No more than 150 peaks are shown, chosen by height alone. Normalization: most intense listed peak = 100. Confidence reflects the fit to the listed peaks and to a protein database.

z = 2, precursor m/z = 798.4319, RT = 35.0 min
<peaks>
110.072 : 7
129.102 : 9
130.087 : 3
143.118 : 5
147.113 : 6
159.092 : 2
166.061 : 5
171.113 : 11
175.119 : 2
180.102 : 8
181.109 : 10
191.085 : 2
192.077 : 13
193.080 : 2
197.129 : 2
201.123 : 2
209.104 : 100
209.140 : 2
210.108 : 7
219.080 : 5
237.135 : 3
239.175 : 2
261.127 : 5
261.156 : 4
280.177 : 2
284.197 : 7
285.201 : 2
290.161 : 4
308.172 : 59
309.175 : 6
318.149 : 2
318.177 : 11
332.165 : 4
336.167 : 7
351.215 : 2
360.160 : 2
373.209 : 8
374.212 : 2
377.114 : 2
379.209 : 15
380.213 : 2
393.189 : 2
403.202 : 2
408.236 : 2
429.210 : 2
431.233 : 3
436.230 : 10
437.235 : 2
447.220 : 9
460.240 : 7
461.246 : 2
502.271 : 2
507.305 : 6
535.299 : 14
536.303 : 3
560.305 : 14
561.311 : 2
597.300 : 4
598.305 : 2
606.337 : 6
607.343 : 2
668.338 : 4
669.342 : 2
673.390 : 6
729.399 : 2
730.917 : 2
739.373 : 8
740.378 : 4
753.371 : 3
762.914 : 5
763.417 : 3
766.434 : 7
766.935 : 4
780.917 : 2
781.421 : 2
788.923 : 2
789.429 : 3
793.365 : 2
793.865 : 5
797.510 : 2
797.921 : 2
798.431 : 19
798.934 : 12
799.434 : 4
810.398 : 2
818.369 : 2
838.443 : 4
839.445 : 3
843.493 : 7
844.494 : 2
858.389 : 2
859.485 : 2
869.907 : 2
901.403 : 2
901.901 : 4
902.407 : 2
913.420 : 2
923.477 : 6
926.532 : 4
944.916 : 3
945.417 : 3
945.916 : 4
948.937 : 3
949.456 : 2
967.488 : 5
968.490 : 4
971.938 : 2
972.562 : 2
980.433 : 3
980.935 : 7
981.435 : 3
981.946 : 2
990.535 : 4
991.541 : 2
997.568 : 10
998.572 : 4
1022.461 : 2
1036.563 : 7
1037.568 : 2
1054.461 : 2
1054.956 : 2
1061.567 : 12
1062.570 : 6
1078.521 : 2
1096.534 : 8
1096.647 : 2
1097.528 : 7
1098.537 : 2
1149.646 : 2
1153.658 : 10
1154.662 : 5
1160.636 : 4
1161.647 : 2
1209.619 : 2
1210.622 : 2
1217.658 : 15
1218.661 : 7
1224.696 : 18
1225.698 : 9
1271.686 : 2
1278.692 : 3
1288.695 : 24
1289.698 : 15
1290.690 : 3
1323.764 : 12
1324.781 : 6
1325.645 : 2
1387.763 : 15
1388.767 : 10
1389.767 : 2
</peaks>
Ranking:
* AHVAGVAM(+15.99)GLILEGNK | very high
Molecular formula: C69H118N20O21S; Precursor error: -0.5 ppm; Intensity explained: 71%; Bonds covered: 15 of 15; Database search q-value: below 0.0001; Protein's organism: Cupriavidus necator; Precursor neutral mass: 1594.849 Da; Order not shown by the fragments: none
Fragment annotation: 110.072 is imm. H, 129.102 is y(1)-H2O, 130.087 is y(1)-NH3, 147.113 is y(1), 181.109 is a(2), 191.085 is int. AM(+15.99)-CO, 209.104 is b(2), 209.140 is int. HV-CO, 210.108 is b(2) M+1, 219.080 is int. AM(+15.99), 237.135 is int. HV, 261.156 is y(2), 280.177 is a(3), 290.161 is b(3)-H2O, 308.172 is b(3), 309.175 is b(3) M+1, 318.149 is int. VAM(+15.99), 318.177 is y(3), 351.215 is a(4), 379.209 is b(4), 380.213 is b(4) M+1, 408.236 is a(5), 429.210 is y(4)-H2O, 436.230 is b(5), 437.235 is b(5) M+1, 447.220 is y(4), 507.305 is a(6), 535.299 is b(6), 536.303 is b(6) M+1, 560.305 is y(5), 561.311 is y(5) M+1, 606.337 is b(7), 607.343 is b(7) M+1, 673.390 is y(6), 730.917 is y(15)-CH4SO^2, 753.371 is b(8), 762.914 is y(15)^2, 763.417 is y(15)^2 M+1, 766.434 is p-CH4SO^2, 766.935 is p-CH4SO^2 M+1, 789.429 is p-H2O^2, 798.431 is p^2, 798.934 is p^2 M+1, 799.434 is p^2 M+2, 810.398 is b(9), 843.493 is y(8), 844.494 is y(8) M+1, 859.485 is b(10)-CH4SO, 923.477 is b(10), 926.532 is y(9)-CH4SO, 972.562 is b(11)-CH4SO, 990.535 is y(9), 991.541 is y(9) M+1, 997.568 is y(10)-CH4SO, 998.572 is y(10)-CH4SO M+1, 1036.563 is b(11), 1037.568 is b(11) M+1, 1061.567 is y(10), 1062.570 is y(10) M+1, 1149.646 is b(12), 1153.658 is y(12)-CH4SO, 1154.662 is y(12)-CH4SO M+1, 1160.636 is y(11), 1161.647 is y(11) M+1, 1217.658 is y(12), 1218.661 is y(12) M+1, 1224.696 is y(13)-CH4SO, 1225.698 is y(13)-CH4SO M+1, 1278.692 is b(13), 1288.695 is y(13), 1289.698 is y(13) M+1, 1323.764 is y(14)-CH4SO, 1387.763 is y(14), 1388.767 is y(14) M+1, 1389.767 is y(14) M+2
Likely interfering peptide: VALM(+15.99)ASSEGGM(+15.99)DIEEVAAHSPEK/3 at m/z 797.37, with 171.113 is b(2), 284.197 is b(3), 373.209 is y(3), 431.233 is b(4), 460.240 is y(4), 502.271 is b(5), 597.300 is y(5), 668.338 is y(6), 739.373 is y(7), 838.443 is y(8), 967.488 is y(9), 1096.534 is y(10), 1209.619 is y(11)

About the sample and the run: Sample from Cupriavidus necator H16. The sample: strain: H16 (DSM 428); genome: GCA_000009285.2; material: whole cells; setting: chemostat steady state; medium: minimal medium, ammonium limitation (fructose carbon source); dilution rate: 0.25 per hour. Proteolysis was carried out with trypsin. The fragmentation method was HCD, and the measurements were made on Q Exactive HF.